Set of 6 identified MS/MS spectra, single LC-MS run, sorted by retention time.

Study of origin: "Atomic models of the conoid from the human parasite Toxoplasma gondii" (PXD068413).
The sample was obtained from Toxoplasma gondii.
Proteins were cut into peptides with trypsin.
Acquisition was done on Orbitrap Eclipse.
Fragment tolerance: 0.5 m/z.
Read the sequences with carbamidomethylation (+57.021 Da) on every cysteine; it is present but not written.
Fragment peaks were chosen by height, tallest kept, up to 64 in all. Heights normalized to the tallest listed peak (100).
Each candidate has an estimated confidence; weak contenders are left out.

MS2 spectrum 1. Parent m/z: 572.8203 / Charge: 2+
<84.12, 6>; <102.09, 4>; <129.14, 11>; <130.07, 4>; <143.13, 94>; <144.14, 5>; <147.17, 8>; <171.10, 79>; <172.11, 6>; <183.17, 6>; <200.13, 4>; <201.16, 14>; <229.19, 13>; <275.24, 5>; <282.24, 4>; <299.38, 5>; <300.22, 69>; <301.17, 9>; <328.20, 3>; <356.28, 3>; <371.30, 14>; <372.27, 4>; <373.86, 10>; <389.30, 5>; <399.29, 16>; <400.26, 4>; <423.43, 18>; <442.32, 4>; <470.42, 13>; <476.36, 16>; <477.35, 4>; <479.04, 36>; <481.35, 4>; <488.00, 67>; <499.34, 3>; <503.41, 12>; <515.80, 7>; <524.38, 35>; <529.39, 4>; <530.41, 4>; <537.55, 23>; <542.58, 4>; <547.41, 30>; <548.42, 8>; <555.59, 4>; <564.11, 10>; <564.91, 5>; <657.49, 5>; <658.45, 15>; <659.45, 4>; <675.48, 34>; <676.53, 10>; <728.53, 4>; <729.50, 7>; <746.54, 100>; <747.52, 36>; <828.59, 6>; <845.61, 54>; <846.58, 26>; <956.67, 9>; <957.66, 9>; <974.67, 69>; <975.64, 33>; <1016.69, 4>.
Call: AVEVAQASNKK
ID confidence: 0.99
Mods: none | Formula: C48H85N15O17 | Matched intensity: 85% | Species: Toxoplasma gondii | Stretches of unproven order: none
Marked peaks:
- 129.14: y1-H2O
- 143.13: a2
- 147.17: y1
- 171.10: b2
- 275.24: y2
- 282.24: b3-H2O
- 300.22: b3
- 371.30: a4 or y3-H2O
- 373.86: y7 2+
- 389.30: y3
- 399.29: b4
- 400.26: b4 13C
- 423.43: y8 2+
- 442.32: a5
- 470.42: b5
- 476.36: y4
- 477.35: y4 13C
- 479.04: y9-H2O 2+
- 488.00: y9 2+
- 529.39: y5-H2O
- 537.55: y10 2+
- 547.41: y5
- 548.42: y5 13C
- 564.11: precursor-H2O 2+
- 657.49: y6-H2O
- 658.45: y6-NH3
- 659.45: y6-NH3 13C
- 675.48: y6
- 676.53: y6 13C
- 729.50: y7-NH3
- 746.54: y7
- 747.52: y7 13C
- 828.59: y8-NH3
- 845.61: y8
- 846.58: y8 13C
- 956.67: y9-H2O
- 957.66: y9-NH3
- 974.67: y9
- 975.64: y9 13C

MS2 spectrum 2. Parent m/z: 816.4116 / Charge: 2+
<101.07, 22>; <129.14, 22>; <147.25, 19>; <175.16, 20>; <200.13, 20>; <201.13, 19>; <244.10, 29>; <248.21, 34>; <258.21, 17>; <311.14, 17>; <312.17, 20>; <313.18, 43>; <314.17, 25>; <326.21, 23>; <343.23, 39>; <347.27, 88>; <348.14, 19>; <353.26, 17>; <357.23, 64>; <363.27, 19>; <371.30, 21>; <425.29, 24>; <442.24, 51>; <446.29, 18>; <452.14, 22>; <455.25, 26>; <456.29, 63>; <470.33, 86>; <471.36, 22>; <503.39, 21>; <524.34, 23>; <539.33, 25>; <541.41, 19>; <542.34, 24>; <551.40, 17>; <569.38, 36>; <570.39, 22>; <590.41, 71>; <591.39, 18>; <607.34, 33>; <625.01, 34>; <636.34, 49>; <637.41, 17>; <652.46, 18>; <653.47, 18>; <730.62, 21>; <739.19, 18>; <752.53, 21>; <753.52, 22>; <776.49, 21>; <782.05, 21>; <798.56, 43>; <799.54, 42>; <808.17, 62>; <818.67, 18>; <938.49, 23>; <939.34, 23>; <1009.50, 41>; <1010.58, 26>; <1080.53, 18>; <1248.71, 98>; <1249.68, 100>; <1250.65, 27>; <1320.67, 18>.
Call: IAQAPAAASSQPNYSR
ID confidence: 0.99
Mods: none | Formula: C69H110N22O24 | Matched intensity: 23% | Species: Toxoplasma gondii | Stretches of unproven order: I1-Q3, P5-A6, S9-Q11, Y14-S15
Marked peaks:
- 175.16: y1
- 244.10: y2-H2O
- 313.18: b3
- 425.29: y3
- 524.34: a6
- 539.33: y4
- 625.01: y12 2+
- 636.34: y5
- 637.41: y5 13C
- 938.49: y8
- 1009.50: y9
- 1010.58: y9 13C
- 1080.53: y10
- 1248.71: y12

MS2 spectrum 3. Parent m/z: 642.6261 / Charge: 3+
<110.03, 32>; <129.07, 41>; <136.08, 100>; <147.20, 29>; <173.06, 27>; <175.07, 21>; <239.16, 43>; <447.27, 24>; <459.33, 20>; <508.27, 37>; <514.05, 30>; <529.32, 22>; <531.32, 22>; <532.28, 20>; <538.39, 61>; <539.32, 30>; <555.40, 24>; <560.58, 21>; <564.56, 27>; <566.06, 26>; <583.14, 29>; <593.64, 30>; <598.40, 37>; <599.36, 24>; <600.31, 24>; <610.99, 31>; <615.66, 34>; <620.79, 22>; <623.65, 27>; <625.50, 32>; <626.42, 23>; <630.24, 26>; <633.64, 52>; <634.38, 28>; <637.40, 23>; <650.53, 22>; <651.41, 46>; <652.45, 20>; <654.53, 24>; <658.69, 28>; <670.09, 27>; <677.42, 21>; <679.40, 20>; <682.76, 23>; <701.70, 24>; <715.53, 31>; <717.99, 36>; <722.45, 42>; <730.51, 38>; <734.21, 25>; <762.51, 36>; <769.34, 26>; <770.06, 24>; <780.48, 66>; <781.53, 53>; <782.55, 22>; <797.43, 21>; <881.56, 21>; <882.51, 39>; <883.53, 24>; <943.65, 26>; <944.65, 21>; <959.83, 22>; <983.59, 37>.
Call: HTIADIEYTCEGM[+15.9949]LEK
ID confidence: 0.99
Mods: oxidation on M13 | Formula: C81H128N20O30S2 | Matched intensity: 33% | Species: Toxoplasma gondii | Stretches of unproven order: H1-T2, I3-D5, E11-M13, L14-E15
Marked peaks:
- 136.08: immonium Y
- 147.20: y1
- 239.16: b2
- 514.05: b9-H2O 2+
- 538.39: b5
- 651.41: b6
- 652.45: b6 13C
- 722.45: y6
- 762.51: b7-H2O
- 769.34: b13 2+
- 780.48: b7
- 881.56: b15-H2O 2+
- 882.51: y7
- 883.53: y7 13C
- 943.65: b8
- 983.59: y8

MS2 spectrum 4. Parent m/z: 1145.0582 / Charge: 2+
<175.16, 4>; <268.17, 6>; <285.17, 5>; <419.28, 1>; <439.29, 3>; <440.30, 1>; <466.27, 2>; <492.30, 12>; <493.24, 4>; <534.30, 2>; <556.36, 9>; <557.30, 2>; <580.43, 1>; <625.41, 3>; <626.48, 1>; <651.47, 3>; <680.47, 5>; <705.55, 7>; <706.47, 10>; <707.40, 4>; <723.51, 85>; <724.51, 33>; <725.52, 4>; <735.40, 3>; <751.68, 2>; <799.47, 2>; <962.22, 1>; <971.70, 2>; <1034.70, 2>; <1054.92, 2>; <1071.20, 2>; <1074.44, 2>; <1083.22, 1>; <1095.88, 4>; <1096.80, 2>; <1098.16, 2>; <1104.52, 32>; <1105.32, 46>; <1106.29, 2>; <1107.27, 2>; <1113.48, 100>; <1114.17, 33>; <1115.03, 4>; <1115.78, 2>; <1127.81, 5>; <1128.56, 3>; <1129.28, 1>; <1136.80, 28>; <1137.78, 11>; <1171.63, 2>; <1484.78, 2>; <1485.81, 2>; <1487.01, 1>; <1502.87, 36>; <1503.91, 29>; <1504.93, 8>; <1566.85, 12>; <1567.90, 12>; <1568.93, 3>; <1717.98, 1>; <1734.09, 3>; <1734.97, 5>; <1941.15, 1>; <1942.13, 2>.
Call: QRPLLDPSFHGLEAGDSFM[+15.9949]R
ID confidence: 0.90
Mods: oxidation on M19 | Formula: C100H153N29O31S | Matched intensity: 32% | Stretches of unproven order: Q1-R2, P3-D6, S8-E13, A14-D16, S17-M19
Marked peaks:
- 175.16: y1
- 268.17: b2-NH3
- 285.17: b2
- 556.36: y4
- 557.30: y4 13C
- 705.55: b6-H2O
- 706.47: b6-NH3
- 707.40: b6-NH3 13C
- 723.51: b6
- 724.51: b6 13C
- 735.40: y13 2+
- 799.47: y7
- 1566.85: y14
- 1567.90: y14 13C
- 1734.09: b16

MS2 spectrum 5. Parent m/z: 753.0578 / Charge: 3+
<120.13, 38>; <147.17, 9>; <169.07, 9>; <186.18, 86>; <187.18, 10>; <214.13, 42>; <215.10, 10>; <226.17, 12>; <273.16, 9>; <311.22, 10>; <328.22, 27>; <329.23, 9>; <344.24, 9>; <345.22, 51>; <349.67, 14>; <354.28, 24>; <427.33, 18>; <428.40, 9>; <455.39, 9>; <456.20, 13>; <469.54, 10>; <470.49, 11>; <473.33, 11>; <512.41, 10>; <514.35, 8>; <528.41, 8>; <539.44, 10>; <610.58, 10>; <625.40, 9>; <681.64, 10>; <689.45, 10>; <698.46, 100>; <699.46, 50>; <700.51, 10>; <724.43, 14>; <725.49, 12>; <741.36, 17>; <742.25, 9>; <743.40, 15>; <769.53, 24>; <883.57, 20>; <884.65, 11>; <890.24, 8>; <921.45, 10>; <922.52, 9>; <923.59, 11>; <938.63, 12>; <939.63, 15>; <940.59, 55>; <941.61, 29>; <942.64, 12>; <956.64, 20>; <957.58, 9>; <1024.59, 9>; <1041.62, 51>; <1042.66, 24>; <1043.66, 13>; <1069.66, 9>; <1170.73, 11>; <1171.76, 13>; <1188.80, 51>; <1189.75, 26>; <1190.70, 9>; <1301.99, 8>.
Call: NVNVSNLNTLFTGNAPQQPTK
ID confidence: 0.99
Mods: none | Formula: C97H157N29O33 | Matched intensity: 70% | Species: Toxoplasma gondii | Stretches of unproven order: N1-V2, N6-L7, N8-L10, P16-Q17, P19-T20
Marked peaks:
- 120.13: immonium F
- 147.17: y1
- 186.18: a2
- 214.13: b2
- 311.22: b3-NH3
- 328.22: b3
- 345.22: y3
- 427.33: b4
- 455.39: y4-H2O
- 473.33: y4
- 514.35: b5
- 698.46: y6
- 699.46: y6 13C
- 724.43: b7-NH3
- 741.36: b7
- 742.25: b7 13C
- 769.53: y7
- 883.57: y8
- 884.65: y8 13C
- 923.59: y9-NH3
- 938.63: b9-H2O
- 940.59: y9
- 941.61: y9 13C
- 956.64: b9 or y18-H2O 2+
- 1024.59: y10-NH3
- 1041.62: y10
- 1042.66: y10 13C
- 1069.66: b10
- 1188.80: y11
- 1189.75: y11 13C

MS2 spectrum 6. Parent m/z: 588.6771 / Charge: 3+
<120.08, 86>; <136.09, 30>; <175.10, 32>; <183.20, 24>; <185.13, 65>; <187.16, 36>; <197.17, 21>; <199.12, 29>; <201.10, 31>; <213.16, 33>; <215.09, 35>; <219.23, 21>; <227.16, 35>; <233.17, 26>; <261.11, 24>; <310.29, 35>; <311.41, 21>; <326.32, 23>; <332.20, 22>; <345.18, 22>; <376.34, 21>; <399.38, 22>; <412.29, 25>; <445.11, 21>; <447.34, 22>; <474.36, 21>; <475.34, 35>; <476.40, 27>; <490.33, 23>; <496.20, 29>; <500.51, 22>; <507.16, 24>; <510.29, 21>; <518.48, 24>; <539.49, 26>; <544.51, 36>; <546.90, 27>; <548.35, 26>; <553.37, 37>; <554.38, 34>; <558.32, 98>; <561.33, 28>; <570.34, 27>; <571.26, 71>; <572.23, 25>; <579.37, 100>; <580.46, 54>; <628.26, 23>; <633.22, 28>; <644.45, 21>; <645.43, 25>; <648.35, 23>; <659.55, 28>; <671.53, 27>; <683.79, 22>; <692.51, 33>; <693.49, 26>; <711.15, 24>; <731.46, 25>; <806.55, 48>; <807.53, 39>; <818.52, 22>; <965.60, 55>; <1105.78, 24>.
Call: LTLAFLDALNLPVHAR
ID confidence: 0.99
Mods: none | Formula: C82H134N22O21 | Matched intensity: 30% | Species: Toxoplasma gondii | Stretches of unproven order: L1-T2, L3-A4, F5-L6, A8-L9, P12-A15
Marked peaks:
- 120.08: immonium F
- 175.10: y1
- 187.16: a2
- 197.17: b2-H2O
- 215.09: b2
- 310.29: b3-H2O
- 399.38: b4
- 496.20: y9 2+
- 553.37: y10 2+
- 561.33: y5-H2O
- 579.37: y5
- 659.55: b6
- 683.79: y12 2+
- 692.51: y6
- 806.55: y7
- 1105.78: y10